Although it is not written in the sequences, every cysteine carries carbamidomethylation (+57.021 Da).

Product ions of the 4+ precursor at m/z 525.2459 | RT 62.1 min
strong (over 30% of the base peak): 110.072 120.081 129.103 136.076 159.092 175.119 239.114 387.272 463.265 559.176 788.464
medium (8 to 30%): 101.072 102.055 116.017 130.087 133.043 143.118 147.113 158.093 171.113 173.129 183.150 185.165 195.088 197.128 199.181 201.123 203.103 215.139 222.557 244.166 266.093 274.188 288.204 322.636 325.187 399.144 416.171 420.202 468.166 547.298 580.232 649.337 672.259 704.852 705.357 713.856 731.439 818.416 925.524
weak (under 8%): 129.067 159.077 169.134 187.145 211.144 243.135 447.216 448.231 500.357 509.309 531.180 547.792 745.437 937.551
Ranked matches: {"THCCLEDAWHGGSSLLVR": "99%"}
PTMs: only the fixed ones; Formula: C88H136N28O28S2; Mass error: +1.2 ppm; Intensity explained: 54%; Organism: Homo sapiens; Order taken from the database: T1-H2, D7-W9, G12-S14
Labelled peaks: 102.055 (imm E) | 110.072 (imm H) | 133.043 (imm C(cam)) | 158.093 (y_1-NH3) | 159.092 (imm W) | 173.129 (int(SL-CO)) | 175.119 (y_1) | 195.088 (int(HG)) | 201.123 (int(SL)) | 215.139 (int(LE-CO)) | 239.114 (b_2) | 243.135 (int(LE)) | 274.188 (y_2) | 387.272 (y_3) | 399.144 (b_3) | 463.265 (y_9++) | 500.357 (y_4) | 531.180 (a_4) | 547.298 (y_10-H2O++) | 547.792 (y_10-NH3++) | 559.176 (b_4) | 649.337 (y_12++) | 672.259 (b_5) | 704.852 (y_13-H2O++) | 705.357 (y_13-H2O++ 13C) | 713.856 (y_13++) | 731.439 (y_7) | 788.464 (y_8) | 925.524 (y_9)

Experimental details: Species sampled: Homo sapiens. The sample: material: kidney tissue; method: LC-MS/MS, Q Exactive HF. Digestion: trypsin. Dissociation method: HCD.